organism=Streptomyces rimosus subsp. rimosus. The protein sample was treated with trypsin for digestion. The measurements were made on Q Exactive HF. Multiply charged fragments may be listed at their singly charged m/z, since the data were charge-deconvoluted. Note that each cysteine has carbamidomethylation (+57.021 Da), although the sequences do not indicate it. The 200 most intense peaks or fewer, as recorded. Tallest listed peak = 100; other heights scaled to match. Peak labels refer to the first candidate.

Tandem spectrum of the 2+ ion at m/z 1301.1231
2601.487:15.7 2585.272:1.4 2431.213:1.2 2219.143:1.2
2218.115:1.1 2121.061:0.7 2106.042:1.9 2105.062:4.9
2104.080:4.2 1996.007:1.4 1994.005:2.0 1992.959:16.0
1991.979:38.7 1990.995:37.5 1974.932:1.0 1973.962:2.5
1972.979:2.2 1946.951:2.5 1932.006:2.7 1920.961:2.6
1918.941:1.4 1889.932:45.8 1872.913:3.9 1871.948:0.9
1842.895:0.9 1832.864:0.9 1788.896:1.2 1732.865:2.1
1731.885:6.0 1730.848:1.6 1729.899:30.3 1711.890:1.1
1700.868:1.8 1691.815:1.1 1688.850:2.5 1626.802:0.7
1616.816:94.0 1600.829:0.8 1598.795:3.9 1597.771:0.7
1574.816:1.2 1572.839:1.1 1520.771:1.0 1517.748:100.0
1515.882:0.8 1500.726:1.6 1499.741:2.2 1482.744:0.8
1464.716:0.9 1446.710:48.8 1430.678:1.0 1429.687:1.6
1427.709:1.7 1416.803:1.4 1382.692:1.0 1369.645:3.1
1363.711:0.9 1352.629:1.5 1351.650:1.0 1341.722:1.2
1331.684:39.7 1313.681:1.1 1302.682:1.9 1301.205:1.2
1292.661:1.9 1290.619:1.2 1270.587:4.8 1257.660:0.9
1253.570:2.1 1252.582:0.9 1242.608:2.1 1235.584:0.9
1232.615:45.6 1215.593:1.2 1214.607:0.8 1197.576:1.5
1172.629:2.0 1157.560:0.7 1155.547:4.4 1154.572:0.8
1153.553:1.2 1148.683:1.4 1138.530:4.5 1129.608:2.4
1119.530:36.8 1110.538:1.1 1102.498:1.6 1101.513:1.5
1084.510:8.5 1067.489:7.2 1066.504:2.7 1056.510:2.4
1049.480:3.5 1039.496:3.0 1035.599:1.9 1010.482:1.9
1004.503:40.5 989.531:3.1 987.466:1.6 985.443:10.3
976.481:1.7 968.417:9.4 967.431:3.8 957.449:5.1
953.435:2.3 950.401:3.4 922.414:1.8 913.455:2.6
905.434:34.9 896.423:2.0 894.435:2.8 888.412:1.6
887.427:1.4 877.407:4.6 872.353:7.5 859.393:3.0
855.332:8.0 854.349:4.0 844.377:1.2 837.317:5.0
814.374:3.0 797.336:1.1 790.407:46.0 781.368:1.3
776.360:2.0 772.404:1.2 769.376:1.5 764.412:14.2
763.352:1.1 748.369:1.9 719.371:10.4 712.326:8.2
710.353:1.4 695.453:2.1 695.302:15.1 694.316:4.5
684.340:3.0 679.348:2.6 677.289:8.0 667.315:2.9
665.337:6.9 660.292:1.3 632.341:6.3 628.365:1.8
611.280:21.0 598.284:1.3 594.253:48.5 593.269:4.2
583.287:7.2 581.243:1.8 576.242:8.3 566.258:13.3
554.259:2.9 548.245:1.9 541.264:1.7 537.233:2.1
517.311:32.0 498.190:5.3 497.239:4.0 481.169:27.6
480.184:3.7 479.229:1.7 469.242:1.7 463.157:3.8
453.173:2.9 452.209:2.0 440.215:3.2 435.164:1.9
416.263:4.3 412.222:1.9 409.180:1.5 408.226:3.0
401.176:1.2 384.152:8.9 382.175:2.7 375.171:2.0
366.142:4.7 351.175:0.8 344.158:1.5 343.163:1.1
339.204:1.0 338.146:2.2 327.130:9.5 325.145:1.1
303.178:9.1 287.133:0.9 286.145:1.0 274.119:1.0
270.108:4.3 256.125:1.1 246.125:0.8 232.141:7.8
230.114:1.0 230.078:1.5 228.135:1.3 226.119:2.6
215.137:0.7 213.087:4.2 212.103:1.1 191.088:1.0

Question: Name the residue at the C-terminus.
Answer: It is arginine (R).

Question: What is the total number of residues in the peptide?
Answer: It contains 26 residues.

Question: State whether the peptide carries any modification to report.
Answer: Negative.

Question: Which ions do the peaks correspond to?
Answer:
ion	m/z
y2 +GR	232.141
y3 +A	303.178
y4 +L	416.263
y5 +T	517.311
y6 +D	632.341
y7 +S	719.371
y8 +A	790.407
y9 +D	905.434
y10 +V	1004.503
y11 +D	1119.530
y12 +L	1232.615
y13 +V	1331.684
y14 +D	1446.710
y15 +A	1517.748
y16 +V	1616.816
y17 +I	1729.899
y18 +C	1889.932
y19 +T	1990.995
y20 +I	2104.080
y21 +N	2218.115
y23²⁺ +PD	1215.593
b5	384.152
b7 +NI	611.280
b8 +T	712.326
b9 +C	872.353
b10 +I	985.443
b11 +V	1084.510
b12 +A	1155.547
b13 +D	1270.587
b14 +V	1369.645
y9-H2O	887.427
y9-NH3	888.412
y11-H2O	1101.513
y11-NH3	1102.498
y12-H2O	1214.607
y13-H2O	1313.681
y14-NH3	1429.687
y15-H2O	1499.741
y15-NH3	1500.726
y16-H2O	1598.795
y17-H2O	1711.890
y18-NH3	1872.913
y19-H2O	1972.979
y24-NH3²⁺	1235.584
b5-H2O	366.142
b6-H2O	480.184
b6-NH3	481.169
b7-H2O	593.269
b7-NH3	594.253
b8-H2O	694.316
b8-NH3	695.302
b9-H2O	854.349
b9-NH3	855.332
b10-H2O	967.431
b10-NH3	968.417
b11-H2O	1066.504
b11-NH3	1067.489
b12-NH3	1138.530
b14-NH3	1352.629
b15-H2O	1464.716
a7	583.287
a10	957.449
a11	1056.510
internal GGP	212.103
internal PD	213.087
internal NI	228.135
internal DN	230.078
internal GPD	270.108
internal PDN	327.130
internal DNI	343.163
internal ITC	375.171
internal PDNI	440.215
internal PDNIT	541.264
y14-NH3 M+1	1430.678

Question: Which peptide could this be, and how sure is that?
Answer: GGGPDNITCIVADVLDVDASDTLAGR
Match probability: 99%

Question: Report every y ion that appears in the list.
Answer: y2, y3, y4, y5, y6, y7, y8, y9, y10, y11, y12, y13, y14, y15, y16, y17, y18, y19, y20, y21 and y23.

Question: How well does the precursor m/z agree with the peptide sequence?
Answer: Expected m/z 1301.1267; deviation -2.8 ppm.

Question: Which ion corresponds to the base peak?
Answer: m/z 1517.748 is labelled y15, which refers to the last 15 residues (ADVLDVDASDTLAGR), charge 1+.